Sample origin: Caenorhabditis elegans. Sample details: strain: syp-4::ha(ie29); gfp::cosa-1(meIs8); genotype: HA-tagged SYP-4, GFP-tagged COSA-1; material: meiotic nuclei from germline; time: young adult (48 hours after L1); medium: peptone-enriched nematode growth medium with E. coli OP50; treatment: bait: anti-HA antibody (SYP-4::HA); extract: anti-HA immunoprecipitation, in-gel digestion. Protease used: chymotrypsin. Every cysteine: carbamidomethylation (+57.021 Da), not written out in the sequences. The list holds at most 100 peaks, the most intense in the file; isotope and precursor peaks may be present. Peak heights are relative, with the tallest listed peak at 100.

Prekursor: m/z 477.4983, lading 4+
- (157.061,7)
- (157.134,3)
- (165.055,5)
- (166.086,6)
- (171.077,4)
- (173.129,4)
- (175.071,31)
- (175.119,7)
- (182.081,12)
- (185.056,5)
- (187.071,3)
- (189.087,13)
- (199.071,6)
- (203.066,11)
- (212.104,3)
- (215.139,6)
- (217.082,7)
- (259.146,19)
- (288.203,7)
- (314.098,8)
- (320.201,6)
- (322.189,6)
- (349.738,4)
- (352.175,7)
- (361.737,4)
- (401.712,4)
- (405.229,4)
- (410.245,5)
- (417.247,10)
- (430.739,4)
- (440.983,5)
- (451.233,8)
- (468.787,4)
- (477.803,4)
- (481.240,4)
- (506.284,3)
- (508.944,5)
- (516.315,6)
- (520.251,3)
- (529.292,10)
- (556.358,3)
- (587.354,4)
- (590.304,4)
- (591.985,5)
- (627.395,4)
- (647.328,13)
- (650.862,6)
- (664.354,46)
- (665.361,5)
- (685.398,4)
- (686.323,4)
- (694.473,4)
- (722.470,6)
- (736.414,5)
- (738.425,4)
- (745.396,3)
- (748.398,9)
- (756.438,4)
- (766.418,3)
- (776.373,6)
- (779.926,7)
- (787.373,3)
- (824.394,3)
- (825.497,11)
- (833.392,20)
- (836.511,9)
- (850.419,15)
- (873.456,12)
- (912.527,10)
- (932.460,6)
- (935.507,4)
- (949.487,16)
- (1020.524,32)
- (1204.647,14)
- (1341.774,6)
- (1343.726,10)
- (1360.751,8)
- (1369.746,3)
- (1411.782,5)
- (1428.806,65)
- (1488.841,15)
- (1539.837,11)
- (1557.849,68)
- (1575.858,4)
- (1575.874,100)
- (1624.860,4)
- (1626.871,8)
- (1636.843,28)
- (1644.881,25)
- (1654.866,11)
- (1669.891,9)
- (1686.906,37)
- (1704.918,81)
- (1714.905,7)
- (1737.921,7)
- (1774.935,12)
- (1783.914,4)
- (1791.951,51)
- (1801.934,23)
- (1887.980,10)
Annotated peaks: y1 (166.086), a2 (175.071), b2-H2O (185.056), int. GE (187.071), int. SE-CO (189.087), int. SE-H2O (199.071), b2 (203.066), int. SE (217.082), b3-H2O (314.098), y2 (322.189), b6 2+ (352.175), y3 (451.233), b10 2+ (529.292), y4-NH3 (590.304), y5-NH3 (647.328), y5 (664.354), y5 M+1 (665.361), y13-NH3 2+ (736.414), y6-NH3 (776.373), y14-NH3 2+ (779.926), y7-NH3 (833.392), y7 (850.419), y8-NH3 (932.460), y8 (949.487), y9 (1020.524), y11 (1204.647), y12-NH3 (1343.726), y12 (1360.751), y13 (1488.841), y14 (1575.874), y15-H2O (1686.906), y15 (1704.918), y16-NH3 (1774.935), y16 (1791.951)
Assignment: DSESKRIAAVGEGRERF
Posterior probability: 0.99
PTMs: none
Calculated monoisotopic mass: 1905.9657 Da
Mass error: -0.8 ppm
Source protein: Actin-interacting protein 1 (unc-78, Q11176)
Organism: Caenorhabditis elegans
Neutral mass: 1905.964 Da
Stretches of unproven order: I7-A8, G11-E12, G13-R14